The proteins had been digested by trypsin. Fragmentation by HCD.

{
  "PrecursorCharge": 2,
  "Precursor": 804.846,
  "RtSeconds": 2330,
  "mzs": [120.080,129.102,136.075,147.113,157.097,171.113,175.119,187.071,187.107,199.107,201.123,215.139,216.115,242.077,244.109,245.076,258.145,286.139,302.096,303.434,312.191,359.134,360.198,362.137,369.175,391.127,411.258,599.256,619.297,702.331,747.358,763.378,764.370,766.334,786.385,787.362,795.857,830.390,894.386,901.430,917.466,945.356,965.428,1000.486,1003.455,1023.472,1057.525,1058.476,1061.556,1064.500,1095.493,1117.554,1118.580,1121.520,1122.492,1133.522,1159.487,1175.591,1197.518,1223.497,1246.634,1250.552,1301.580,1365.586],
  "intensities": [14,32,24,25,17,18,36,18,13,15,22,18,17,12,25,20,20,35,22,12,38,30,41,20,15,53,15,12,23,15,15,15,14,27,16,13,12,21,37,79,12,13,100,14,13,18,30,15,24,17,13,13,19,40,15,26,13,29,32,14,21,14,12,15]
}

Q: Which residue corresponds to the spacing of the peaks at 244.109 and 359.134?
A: That is a gap of 115.025, so it matches aspartate (D) (residue mass 115.027).

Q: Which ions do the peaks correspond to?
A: 175.119 [y1], 360.198 [y3], 619.297 [y5], 766.334 [y6], 894.386 [y7], 965.428 [y8], 1064.500 [y9], 1121.520 [y10], 1250.552 [y11], 1365.586 [y12], 244.109 [b2], 359.134 [b3], 702.331 [y6-CH4SO], 830.390 [y7-CH4SO], 901.430 [y8-CH4SO], 1057.525 [y10-CH4SO], 1301.580 [y12-CH4SO], 216.115 [a2], 286.139 [int EGV], 302.096 [int DEG]

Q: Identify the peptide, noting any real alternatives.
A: GWDEGVAQM[Oxidation]C[Carbamidomethyl]VGQR
Estimated confidence: secure

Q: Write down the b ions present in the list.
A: b2 and b3.

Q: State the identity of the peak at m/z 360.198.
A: What appears at m/z 360.198 is y3, namely the last 3 residues (GQR), charge 1+.